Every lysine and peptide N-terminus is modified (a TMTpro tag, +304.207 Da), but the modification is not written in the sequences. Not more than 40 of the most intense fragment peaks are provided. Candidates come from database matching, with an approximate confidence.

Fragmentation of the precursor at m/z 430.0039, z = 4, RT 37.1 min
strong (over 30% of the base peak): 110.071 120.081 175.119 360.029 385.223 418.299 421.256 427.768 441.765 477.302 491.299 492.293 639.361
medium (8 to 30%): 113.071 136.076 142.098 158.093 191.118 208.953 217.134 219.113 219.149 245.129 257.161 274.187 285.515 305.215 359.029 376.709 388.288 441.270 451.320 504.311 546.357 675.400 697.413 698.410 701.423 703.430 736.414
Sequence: NRHGLVPFAFVR
Match confidence: 99%
Other possibilities: none close
PTMs: only the fixed ones; Formula: C74[13C]7H126N22[15N]2O17; Calculated monoisotopic mass: 1715.9908 Da; Matched intensity: 61%; Protein: Serine/arginine-rich splicing factor 9 (SRSF9, Q13242); Protein positions: 47-58; Taxon: Homo sapiens; Neutral mass: 1715.986 Da; Residues whose order the peaks leave open: N1-G4
Interpreted peaks:
175.12: y1
274.19: y2
421.26: y3
492.29: y4
639.36: y5
736.41: y6
385.22: b4^2+
441.77: b5^2+
491.30: b6^2+
158.09: y1-NH3
257.16: y2-NH3
376.71: b4-NH3^2+
191.12: internal FA-CO
217.13: internal PF-CO
219.11: internal FA
245.13: internal PF
110.07: imm. H
120.08: imm. F
305.22: cleaved tag

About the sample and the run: Sample organism: Homo sapiens. Sample details: strain: LNCaP; material: nuclear lysate. Digestion protease: trypsin. Instrument used: Orbitrap Exploris 480. Fragmentation used: HCD.